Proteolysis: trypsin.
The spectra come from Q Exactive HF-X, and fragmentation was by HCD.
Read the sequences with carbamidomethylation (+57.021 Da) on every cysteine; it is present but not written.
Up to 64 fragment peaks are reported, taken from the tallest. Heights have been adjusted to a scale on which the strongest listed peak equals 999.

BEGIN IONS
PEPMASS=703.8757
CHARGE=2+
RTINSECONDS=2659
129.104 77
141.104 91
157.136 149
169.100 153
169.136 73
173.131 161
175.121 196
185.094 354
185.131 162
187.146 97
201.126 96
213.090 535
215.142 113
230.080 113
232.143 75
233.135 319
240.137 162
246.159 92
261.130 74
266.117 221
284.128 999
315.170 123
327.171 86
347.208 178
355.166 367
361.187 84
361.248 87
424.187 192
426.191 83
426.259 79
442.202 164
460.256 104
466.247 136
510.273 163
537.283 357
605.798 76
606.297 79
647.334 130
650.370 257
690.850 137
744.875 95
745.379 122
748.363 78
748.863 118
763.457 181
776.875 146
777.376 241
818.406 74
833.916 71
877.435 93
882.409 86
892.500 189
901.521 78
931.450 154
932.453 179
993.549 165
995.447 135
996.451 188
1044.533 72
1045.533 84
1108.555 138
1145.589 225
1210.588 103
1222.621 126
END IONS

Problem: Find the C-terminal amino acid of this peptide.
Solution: Arginine, symbol R.

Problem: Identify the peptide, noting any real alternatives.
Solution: LANDTELLAYQR - 99%

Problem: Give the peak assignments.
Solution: 537.28 y4; 650.37 y5; 175.12 y1; 892.50 y7; 763.46 y6; 993.55 y8; 185.13 b2; 157.14 a2; 466.25 y3; 647.33 y11 2+; 1222.62 y10
Probable co-eluting peptide: DPAASLGNGLTINSM[Oxidation]HYTAR, charge 3, m/z 702.35; its peaks: 213.09 b2; 246.16 y2; 284.13 b3; 347.21 y3; 355.17 b4; 442.20 b5; 510.27 y4; 995.45 y8